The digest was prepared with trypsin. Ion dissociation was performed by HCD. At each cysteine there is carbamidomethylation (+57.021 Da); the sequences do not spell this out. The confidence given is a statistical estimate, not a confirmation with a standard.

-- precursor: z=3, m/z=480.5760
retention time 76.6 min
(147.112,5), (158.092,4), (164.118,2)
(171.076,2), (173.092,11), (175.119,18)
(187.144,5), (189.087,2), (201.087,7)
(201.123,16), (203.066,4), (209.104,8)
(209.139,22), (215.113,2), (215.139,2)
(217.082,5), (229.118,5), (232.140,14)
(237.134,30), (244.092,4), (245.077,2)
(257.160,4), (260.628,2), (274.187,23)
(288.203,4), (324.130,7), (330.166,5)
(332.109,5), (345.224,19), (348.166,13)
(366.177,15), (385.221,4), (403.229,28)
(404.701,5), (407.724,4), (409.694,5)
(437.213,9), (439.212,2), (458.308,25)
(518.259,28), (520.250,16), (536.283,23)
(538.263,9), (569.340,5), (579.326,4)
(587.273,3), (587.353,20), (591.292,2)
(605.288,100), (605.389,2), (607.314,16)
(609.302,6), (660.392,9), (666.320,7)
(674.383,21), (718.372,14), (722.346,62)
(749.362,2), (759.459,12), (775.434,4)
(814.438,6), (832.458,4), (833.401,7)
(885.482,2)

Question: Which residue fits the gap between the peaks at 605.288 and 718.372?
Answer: The gap comes to 113.084. The residue that fits is leucine or isoleucine (L/I), residue mass 113.084.

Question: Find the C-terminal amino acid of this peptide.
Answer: Arginine [R].

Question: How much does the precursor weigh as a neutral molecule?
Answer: 1438.706 Da, calculated as (m/z − 1.00728) × 3.

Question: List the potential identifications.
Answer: HVELGADISDEVR 0.99

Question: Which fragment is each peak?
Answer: 175.119 [y_1]; 274.187 [y_2]; 403.229 [y_3]; 518.259 [y_4]; 605.288 [y_5]; 718.372 [y_6]; 833.401 [y_7]; 237.134 [b_2]; 366.177 [b_3]; 536.283 [b_5]; 607.314 [b_6]; 722.346 [b_7]; 158.092 [y_1-NH3]; 257.160 [y_2-NH3]; 385.221 [y_3-H2O]; 587.273 [y_5-H2O]; 348.166 [b_3-H2O]; 209.139 [a_2]; 579.326 [a_6]; 201.123 [int. IS]; 203.066 [int. SD]; 217.082 [int. DE-CO]; 229.118 [int. VE]; 244.092 [int. GAD]; 245.077 [int. DE]; 332.109 [int. SDE]

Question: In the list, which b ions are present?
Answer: b2, b3, b5, b6 and b7.

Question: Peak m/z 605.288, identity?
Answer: For m/z 605.288, the assignment is y_5: the last 5 residues (SDEVR), charge 1+.